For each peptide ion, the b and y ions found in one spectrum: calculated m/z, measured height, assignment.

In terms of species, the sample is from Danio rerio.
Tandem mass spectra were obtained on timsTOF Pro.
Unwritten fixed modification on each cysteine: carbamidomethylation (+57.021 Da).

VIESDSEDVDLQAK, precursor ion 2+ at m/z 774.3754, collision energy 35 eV
213.160 20 b2
342.202 34 b3
346.208 51 y3
429.234 17 b4
459.293 43 y4
544.261 57 b5
574.320 68 y5
631.293 66 b6
673.388 17 y6
760.336 45 b7
788.415 85 y7
875.363 14 b8
917.457 71 y8
1004.490 49 y9
1119.516 55 y10
1206.548 29 y11
1330.601 100 b12
1335.591 46 y12

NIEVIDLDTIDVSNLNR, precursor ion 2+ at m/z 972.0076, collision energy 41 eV
228.134 30 b2
289.162 15 y2
357.177 100 b3
402.246 15 y3
456.245 100 b4
516.289 39 y4
569.329 69 b5
603.321 52 y5
684.356 27 b6
702.389 28 y6
797.440 27 b7
817.416 56 y7
912.467 15 b8
930.500 20 y8
1013.515 17 b9
1031.548 13 y9
1126.599 9 b10
1146.575 15 y10
1241.626 4 b11
1259.659 19 y11
1340.694 4 b12
1374.686 12 y12
1427.726 9 b13
1487.770 4 y13

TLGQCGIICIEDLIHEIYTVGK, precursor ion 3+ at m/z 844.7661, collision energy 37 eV
204.134 20 y2
215.139 26 b2
272.160 23 b3
303.203 99 y3
400.219 72 b4
404.250 53 y4
473.753 66 y8++
530.295 46 y9++
560.250 17 b5
567.314 48 y5
586.837 55 y10++
617.271 26 b6
644.351 53 y11++
680.398 23 y6
708.872 50 y12++
730.355 39 b7
765.414 27 y13++
809.440 65 y7
843.439 39 b8
845.429 41 y14++
862.429 53 b15++
901.971 72 y15++
946.499 36 y8
958.514 33 y16++
987.024 42 y17++
1003.470 9 b9
1059.583 27 y9
1067.040 89 y18++
1131.069 50 y19++
1159.580 100 y20++
1172.667 29 y10
1287.694 36 y11

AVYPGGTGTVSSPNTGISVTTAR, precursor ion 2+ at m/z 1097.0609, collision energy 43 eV
246.156 43 y2
334.176 77 b3
347.204 98 y3
431.229 21 b4
448.251 100 y4
488.250 43 b5
545.272 17 b6
547.320 36 y5
634.352 60 y6
646.320 70 b7
703.341 36 b8
747.436 36 y7
804.389 42 b9
804.457 49 y8
903.457 40 b10
1077.521 43 b12
1116.601 45 y11
1203.633 17 y12
1290.665 17 y13
1389.733 34 y14

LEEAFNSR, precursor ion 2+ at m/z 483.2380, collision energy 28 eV
243.134 30 b2
262.151 28 y2
372.177 21 b3
376.194 60 y3
443.214 6 b4
523.262 68 y4
594.299 81 y5
723.342 100 y6
852.385 37 y7

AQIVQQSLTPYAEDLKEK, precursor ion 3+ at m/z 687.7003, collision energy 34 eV
200.103 19 b2
276.155 17 y2
313.187 15 b3
404.250 32 y3
412.255 5 b4
416.724 19 y7++
498.256 10 y8++
517.334 31 y4
540.314 20 b5
546.782 100 y9++
597.306 41 y10++
632.361 22 y5
653.848 6 y11++
668.373 6 b6
697.364 14 y12++
755.405 32 b7
761.393 31 y13++
761.404 28 y6
825.423 17 y14++
832.441 41 y7
868.489 20 b8
874.957 29 y15++
893.473 3 b16++
931.499 15 y16++
969.536 9 b9
995.504 21 y8
995.528 17 y17++
1092.557 32 y9
1193.605 11 y10
1521.780 3 y13

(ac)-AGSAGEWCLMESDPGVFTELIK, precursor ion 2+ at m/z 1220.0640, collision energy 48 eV
258.108 20 b3
260.197 36 y2
329.146 41 b4
373.281 39 y3
386.167 33 b5
502.324 27 y4
515.210 97 b6
603.371 100 y5
701.289 59 b7
750.440 49 y6
849.508 9 y7
861.320 39 b8
906.529 12 y8
974.404 40 b9
1003.582 59 y9
1105.444 16 b10
1118.609 8 y10
1205.641 4 y11
1234.487 4 b11
1321.519 9 b12
1334.684 8 y12
1436.546 9 b13
1465.724 13 y13

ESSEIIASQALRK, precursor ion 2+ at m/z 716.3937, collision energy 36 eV
217.082 12 b2
303.214 24 y2
304.114 13 b3
416.298 39 y3
433.157 100 b4
487.335 60 y4
546.241 64 b5
615.394 12 y5
659.325 17 b6
702.426 44 y6
730.362 18 b7
773.463 69 y7
817.394 19 b8
886.547 76 y8
999.631 16 y9
1016.490 4 b10
1128.674 18 y10
1215.706 7 y11

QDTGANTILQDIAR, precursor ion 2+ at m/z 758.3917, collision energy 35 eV
244.093 100 b2
246.156 20 y2
345.140 54 b3
359.240 33 y3
402.162 41 b4
473.199 46 b5
474.267 68 y4
587.242 22 b6
602.326 68 y5
688.290 18 b7
715.410 85 y6
801.374 41 b8
828.494 73 y7
914.458 20 b9
929.541 32 y8
1042.516 19 b10
1043.584 55 y9
1114.621 33 y10
1171.643 10 y11
1270.627 17 b12
1272.691 32 y12
1387.718 17 y13

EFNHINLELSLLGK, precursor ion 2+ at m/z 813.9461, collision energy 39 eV
204.134 26 y2
277.118 100 b2
317.218 21 y3
391.161 73 b3
430.302 55 y4
517.334 78 y5
528.220 42 b4
630.419 50 y6
641.304 66 b5
755.347 37 b6
759.461 46 y7
868.431 10 b7
872.545 29 y8
986.588 24 y9
997.474 40 b8
1099.672 25 y10
1110.558 11 b9
1197.590 44 b10
1310.674 13 b11